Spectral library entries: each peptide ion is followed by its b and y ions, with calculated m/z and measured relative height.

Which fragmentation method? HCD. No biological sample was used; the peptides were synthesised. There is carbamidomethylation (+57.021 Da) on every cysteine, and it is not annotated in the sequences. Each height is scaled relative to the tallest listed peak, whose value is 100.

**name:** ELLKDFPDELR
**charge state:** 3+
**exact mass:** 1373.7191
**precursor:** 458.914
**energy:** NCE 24
n	MZ	RelativeIntensity	label
1	175.1190	5	y1
2	243.1339	6	b2
3	288.2030	11	y2
4	315.1663	100	y5^2+
5	373.7078	1	b6^2+
6	388.7005	2	y6^2+
7	417.2456	23	y3
8	510.2614	25	y8^2+
9	532.2725	58	y4
10	566.8035	35	y9^2+
11	599.3399	3	b5
12	623.3455	6	y10^2+
13	629.3253	55	y5
14	746.4083	7	b6
15	891.4207	4	y7

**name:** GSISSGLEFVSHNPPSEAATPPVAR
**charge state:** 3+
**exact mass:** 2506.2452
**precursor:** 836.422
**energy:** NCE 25
n	MZ	RelativeIntensity	label
1	145.0608	3	b2
2	175.1190	4	y1
3	246.1561	3	y2
4	258.1448	11	b3
5	270.1686	16	y5^2+
6	320.6925	3	y6^2+
7	345.1768	24	b4
8	432.2089	4	b5
9	442.2773	4	y4
10	489.2303	4	b6
11	539.3300	85	y5
12	548.2933	5	y11^2+
13	596.8196	99	y12^2+
14	602.3144	9	b7
15	640.3777	49	y6
16	653.8411	8	y13^2+
17	658.3175	8	b13^2+
18	706.8439	10	b14^2+
19	711.4148	40	y7
20	722.3706	18	y14^2+
21	731.3570	6	b8
22	755.3702	5	b15^2+
23	765.8866	30	y15^2+
24	782.4519	30	y8
25	798.8863	5	b16^2+
26	815.4208	20	y16^2+
27	863.4076	6	b17^2+
28	878.4254	5	b9
29	888.9550	45	y17^2+
30	898.9261	9	b18^2+
31	911.4945	13	y9
32	934.4447	9	b19^2+
33	953.4763	56	y18^2+
34	977.4938	5	b10
35	984.9685	10	b20^2+
36	998.5266	15	y10
37	1010.0184	28	y19^2+
38	1038.5291	68	y20^2+
39	1064.5259	3	b11
40	1082.0450	62	y21^2+
41	1095.5793	39	y11
42	1125.5612	100	y22^2+
43	1182.1031	5	y23^2+
44	1192.6321	37	y12
45	1201.5848	5	b12
46	1306.6750	7	y13
47	1315.6277	38	b13
48	1412.6804	3	b14
49	1530.7660	3	y15

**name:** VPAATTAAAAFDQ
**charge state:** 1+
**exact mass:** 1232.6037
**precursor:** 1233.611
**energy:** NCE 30
n	MZ	RelativeIntensity	label
1	147.0764	12	y1
2	197.1284	11	b2
3	262.1034	28	y2
4	268.1656	19	b3
5	339.2027	43	b4
6	409.1718	22	y3
7	440.2504	40	b5
8	480.2089	15	y4
9	541.2980	29	b6
10	551.2460	13	y5
11	612.3351	73	b7
12	622.2831	12	y6
13	683.3723	100	b8
14	693.3203	9	y7
15	754.4094	93	b9
16	825.4465	65	b10
17	972.5149	15	b11
18	1087.5419	16	b12
19	1134.5426	12	y12